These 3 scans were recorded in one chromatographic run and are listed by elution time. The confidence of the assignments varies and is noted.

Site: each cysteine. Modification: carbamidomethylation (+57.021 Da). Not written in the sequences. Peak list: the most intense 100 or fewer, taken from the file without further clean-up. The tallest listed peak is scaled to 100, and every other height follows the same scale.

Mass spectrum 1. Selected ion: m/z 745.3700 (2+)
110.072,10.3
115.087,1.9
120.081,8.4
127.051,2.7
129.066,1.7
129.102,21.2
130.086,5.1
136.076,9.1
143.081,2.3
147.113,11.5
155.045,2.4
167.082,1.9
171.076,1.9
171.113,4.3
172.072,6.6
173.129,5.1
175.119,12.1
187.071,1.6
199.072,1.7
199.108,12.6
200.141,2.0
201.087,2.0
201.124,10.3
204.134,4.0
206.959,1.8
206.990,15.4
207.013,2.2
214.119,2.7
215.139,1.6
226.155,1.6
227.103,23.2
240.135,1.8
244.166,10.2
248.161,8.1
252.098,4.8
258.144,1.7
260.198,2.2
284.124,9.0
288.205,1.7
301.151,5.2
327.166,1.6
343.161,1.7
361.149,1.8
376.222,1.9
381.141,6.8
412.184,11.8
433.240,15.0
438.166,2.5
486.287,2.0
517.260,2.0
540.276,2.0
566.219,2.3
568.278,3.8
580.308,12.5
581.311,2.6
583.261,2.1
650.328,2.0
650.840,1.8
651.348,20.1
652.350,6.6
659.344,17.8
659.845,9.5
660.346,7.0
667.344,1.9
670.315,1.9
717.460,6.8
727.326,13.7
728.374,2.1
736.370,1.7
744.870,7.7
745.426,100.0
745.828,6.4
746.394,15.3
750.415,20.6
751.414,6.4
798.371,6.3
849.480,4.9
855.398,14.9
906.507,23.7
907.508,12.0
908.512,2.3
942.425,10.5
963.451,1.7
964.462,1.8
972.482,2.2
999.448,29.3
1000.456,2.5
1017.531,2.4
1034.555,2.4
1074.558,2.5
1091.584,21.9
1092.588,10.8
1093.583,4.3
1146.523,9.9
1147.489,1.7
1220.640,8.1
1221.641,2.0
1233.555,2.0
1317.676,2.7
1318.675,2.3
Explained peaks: y1 at 147.11, y2 at 248.16, y3 at 376.22, y4 at 433.24, y5 at 580.31, y6 at 651.35, y7 at 750.42, y8 at 849.48, y9 at 906.51, y10 at 1034.56, y11 at 1091.58, y12 at 1220.64, y13 at 1317.68, y13++ at 659.34, b2 at 172.07, y1-H2O at 129.10, y1-NH3 at 130.09, y10-NH3 at 1017.53, y11-NH3 at 1074.56, y13-NH3++ at 650.84, b2-NH3 at 155.05, b3-NH3 at 252.10, b4-NH3 at 381.14, b5-NH3 at 438.17, b6-NH3 at 566.22, prec-NH3++ at 736.37, int(PEG) at 284.12, int(PEGQ) at 412.18, imm. F at 120.08, y5 isotope at 581.31, y6 isotope at 652.35, y13++ isotope at 659.85, y13++ 2nd isotope at 660.35, y7 isotope at 751.41, y9 isotope at 907.51, y9 2nd isotope at 908.51, y11 isotope at 1092.59, y11 2nd isotope at 1093.58, y12 isotope at 1221.64, y13 isotope at 1318.68
Best candidate: GNPEGQGVVAFGQTK picked at isotope +1
Confidence: low
Could also be: GN(deam)PEGQGVVAFGQTK (low)
A deamidated peptide is hard to tell from a heavier isotope of the unmodified one.

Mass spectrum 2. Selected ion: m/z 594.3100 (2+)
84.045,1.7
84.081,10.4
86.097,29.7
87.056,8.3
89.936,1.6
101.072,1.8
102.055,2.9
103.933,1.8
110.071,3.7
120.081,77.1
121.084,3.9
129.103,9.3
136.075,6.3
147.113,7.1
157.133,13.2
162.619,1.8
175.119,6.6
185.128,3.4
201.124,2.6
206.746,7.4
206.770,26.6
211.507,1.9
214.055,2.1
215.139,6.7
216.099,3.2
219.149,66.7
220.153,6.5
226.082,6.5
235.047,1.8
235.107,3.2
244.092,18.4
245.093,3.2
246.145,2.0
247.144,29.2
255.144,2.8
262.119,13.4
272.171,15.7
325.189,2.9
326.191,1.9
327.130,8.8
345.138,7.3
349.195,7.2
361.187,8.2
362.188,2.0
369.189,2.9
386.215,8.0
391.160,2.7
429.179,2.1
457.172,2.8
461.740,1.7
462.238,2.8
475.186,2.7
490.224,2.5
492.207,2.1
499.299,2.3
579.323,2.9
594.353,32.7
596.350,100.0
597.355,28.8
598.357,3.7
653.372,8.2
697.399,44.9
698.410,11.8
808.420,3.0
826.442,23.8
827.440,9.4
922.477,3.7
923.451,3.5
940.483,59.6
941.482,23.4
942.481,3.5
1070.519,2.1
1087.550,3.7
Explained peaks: y1 at 175.12, y2 at 272.17, y3 at 386.22, y4 at 499.30, y5 at 596.35, y6 at 697.40, y7 at 826.44, y8 at 940.48, y9 at 1087.55, b2 at 247.14, b3 at 361.19, b4 at 490.22, y2-NH3 at 255.14, y3-NH3 at 369.19, y5-NH3 at 579.32, y8-H2O at 922.48, y8-NH3 at 923.45, y8-H2O++ at 461.74, y9-NH3 at 1070.52, a2 at 219.15, int(NE-CO) at 216.10, int(NE-H2O) at 226.08, int(NE) at 244.09, int(FN) at 262.12, int(PIN) at 325.19, int(NET-H2O) at 327.13, int(NET) at 345.14, int(FNE) at 391.16, int(FNET) at 492.21, imm. E-H2O at 84.05, imm. L/I at 86.10, imm. N at 87.06, imm. E at 102.06, imm. F at 120.08, imm. F isotope at 121.08, a2 isotope at 220.15, int(NE) isotope at 245.09, b3 isotope at 362.19, y8-H2O++ isotope at 462.24, y5 isotope at 597.36, y5 2nd isotope at 598.36, y7 isotope at 827.44, y8 isotope at 941.48, y8 2nd isotope at 942.48
Best candidate: VFNETPINPR picked at isotope +1
Confidence: high
Order taken from the database: none

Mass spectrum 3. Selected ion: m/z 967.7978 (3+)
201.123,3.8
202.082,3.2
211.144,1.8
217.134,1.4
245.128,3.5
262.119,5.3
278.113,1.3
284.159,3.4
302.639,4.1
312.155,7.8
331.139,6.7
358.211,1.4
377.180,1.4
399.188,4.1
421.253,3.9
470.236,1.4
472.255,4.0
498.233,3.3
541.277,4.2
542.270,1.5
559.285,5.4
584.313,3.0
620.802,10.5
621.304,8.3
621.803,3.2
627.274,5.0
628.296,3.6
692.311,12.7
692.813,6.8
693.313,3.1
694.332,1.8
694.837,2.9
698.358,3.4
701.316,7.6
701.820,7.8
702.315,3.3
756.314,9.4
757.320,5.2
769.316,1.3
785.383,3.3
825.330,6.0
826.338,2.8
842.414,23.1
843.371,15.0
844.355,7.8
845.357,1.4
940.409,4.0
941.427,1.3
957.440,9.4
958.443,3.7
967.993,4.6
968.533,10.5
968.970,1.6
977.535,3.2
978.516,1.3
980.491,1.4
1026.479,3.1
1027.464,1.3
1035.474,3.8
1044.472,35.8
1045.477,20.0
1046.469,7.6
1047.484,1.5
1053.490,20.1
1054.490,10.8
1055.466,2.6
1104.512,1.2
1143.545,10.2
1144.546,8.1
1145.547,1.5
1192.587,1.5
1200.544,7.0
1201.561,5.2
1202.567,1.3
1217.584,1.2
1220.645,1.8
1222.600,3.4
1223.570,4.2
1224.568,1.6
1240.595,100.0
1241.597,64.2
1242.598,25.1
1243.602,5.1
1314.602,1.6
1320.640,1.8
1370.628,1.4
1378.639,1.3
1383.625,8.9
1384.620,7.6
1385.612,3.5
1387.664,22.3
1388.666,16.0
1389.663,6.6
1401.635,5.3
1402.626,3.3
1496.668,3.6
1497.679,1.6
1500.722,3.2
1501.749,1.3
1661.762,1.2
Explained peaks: y3 at 421.25, y4 at 584.31, y5 at 698.36, y6 at 785.38, y7 at 842.41, y8 at 957.44, y9 at 1044.47, y10 at 1143.55, y11 at 1240.60, y11++ at 620.80, y12 at 1387.66, y12++ at 694.33, y13 at 1500.72, b3 at 312.16, b4 at 498.23, b5 at 627.27, b6 at 756.31, b8 at 940.41, b9 at 1053.49, b10 at 1200.54, b11 at 1314.60, b12 at 1401.64, b14 at 1661.76, y9-H2O at 1026.48, y9-NH3 at 1027.46, y11-H2O at 1222.60, y11-NH3 at 1223.57, y12-NH3 at 1370.63, b7-H2O at 825.33, b9-H2O at 1035.47, b12-H2O at 1383.63, a3 at 284.16, a4 at 470.24, int(SL) at 201.12, int(NS) at 202.08, int(PL) at 211.14, int(FP-CO) at 217.13, int(FP) at 245.13, int(FN) at 262.12, int(NY) at 278.11, int(PLF) at 358.21, int(PVSD) at 399.19, int(PLFN) at 472.26, int(PLFNS) at 559.29, y11++ isotope at 621.30, y11++ 2nd isotope at 621.80, y12++ isotope at 694.84, b6 isotope at 757.32, b7-H2O isotope at 826.34, y8 isotope at 958.44, y9 isotope at 1045.48, b9 isotope at 1054.49, y10 isotope at 1144.55, y10 2nd isotope at 1145.55, y11-NH3 isotope at 1224.57, y11 isotope at 1241.60, y11 2nd isotope at 1242.60, y11 3rd isotope at 1243.60, b12-H2O isotope at 1384.62, b12-H2O 2nd isotope at 1385.61, y12 isotope at 1388.67, y12 2nd isotope at 1389.66
Best candidate: PVDWEESPLFNSLFPVSDGSNYFVR
Confidence: very high
Error: +2.0 ppm | Order taken from the database: P1-D3, S7-P8, F23-R25

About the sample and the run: The sample was taken from Homo sapiens. Cells lysed in SDS buffer, briefly run on NuPAGE gel, in-gel trypsin digestion; nanoACQUITY UPLC BEH C18 245 min gradient, Q Exactive Plus or HF, top-20 DDA; MaxQuant LFQ. Sample conditions: strain: OVISE; material: cultured cells; genotype: ARID1A mutant with tet-inducible wild-type ARID1A; treatment: doxycycline (ARID1A induction); dose: 1 µg/ml; time: 96 h; medium: RPMI 1640 with 10% fetal calf serum. The protease used was trypsin. Fragmentation by HCD.